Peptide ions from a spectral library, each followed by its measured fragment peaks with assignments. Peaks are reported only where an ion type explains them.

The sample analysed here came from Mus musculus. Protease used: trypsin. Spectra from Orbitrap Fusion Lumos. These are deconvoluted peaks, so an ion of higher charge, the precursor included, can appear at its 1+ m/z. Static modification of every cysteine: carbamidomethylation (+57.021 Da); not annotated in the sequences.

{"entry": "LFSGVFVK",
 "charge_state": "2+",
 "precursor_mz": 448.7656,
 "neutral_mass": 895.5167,
 "peak_mz": [120.081, 129.102, 130.086, 147.113, 207.113, 219.149, 226.119, 228.171, 233.165, 235.107, 244.129, 246.182, 247.145, 261.160, 274.119, 292.130, 304.166, 391.199, 393.250, 492.321, 549.341, 618.359, 636.372, 765.429, 783.440],
 "height": [100.0, 10.8, 7.9, 21.1, 3.2, 11.2, 1.7, 2.2, 71.8, 3.2, 46.7, 26.5, 8.7, 10.3, 5.1, 5.4, 9.4, 45.2, 36.2, 3.2, 10.0, 2.7, 72.4, 5.5, 33.7],
 "ion": ["immonium F", "y_1-H2O", "y_1-NH3", "y_1", "int FS-CO", "int VF-CO", "int SGV-H2O", "y_2-H2O", "a_2", "int FS", "int SGV", "y_2", "int VF", "b_2", "int FSG-H2O", "int FSG", "int GVF", "int FSGV", "y_3", "y_4", "y_5", "y_6-H2O", "y_6", "y_7-H2O", "y_7"]}
ID confidence: confident